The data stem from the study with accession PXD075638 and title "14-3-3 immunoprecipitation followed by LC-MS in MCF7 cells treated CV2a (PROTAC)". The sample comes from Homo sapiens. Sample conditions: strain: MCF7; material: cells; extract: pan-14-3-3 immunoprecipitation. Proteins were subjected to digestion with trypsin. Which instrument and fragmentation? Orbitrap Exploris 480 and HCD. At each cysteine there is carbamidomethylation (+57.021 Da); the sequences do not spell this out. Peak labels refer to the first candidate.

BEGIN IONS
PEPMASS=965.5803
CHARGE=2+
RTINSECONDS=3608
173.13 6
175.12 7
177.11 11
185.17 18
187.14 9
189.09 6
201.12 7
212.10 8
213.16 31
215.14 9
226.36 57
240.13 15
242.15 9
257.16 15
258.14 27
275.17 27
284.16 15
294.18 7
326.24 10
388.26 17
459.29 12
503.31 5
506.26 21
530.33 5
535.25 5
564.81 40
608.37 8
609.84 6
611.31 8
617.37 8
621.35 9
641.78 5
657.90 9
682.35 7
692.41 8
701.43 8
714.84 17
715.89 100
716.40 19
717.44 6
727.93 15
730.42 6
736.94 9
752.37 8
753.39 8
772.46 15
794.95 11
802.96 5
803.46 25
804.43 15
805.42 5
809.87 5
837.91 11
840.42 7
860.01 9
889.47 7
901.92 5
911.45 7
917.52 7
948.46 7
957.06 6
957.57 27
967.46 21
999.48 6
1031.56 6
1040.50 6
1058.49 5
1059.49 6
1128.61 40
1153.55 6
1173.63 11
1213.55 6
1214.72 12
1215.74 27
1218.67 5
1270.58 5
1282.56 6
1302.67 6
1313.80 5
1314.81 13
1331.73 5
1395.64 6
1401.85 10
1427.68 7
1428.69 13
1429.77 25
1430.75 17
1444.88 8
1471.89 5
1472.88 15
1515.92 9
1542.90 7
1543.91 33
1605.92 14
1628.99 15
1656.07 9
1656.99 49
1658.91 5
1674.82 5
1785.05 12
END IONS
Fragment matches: {"y2 +QK": 275.17, "y3 +L": 388.26, "y4 +A": 459.29, "y5 +A": 530.33, "y6 +S": 617.37, "y15++": 802.96, "b2 +VI": 213.16, "b3 +L": 326.24, "b11": 1214.72, "b12 +V": 1313.80, "b15 +SAA": 1542.90, "y2-H2O": 257.16, "y2-NH3": 258.14, "b13-NH3++": 692.41, "b14-NH3++": 727.93, "a2": 185.17, "precursor-NH3++": 957.06}
Candidate: VILPPRPVLNDVSAALQK 90%
PTMs: none; Elemental formula: C88H152N24O24; Bond coverage: 8 of 17; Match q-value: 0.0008; Measured neutral mass: 1929.146 Da; Order taken from the database: V1-I2, P4-D11, Q17-K18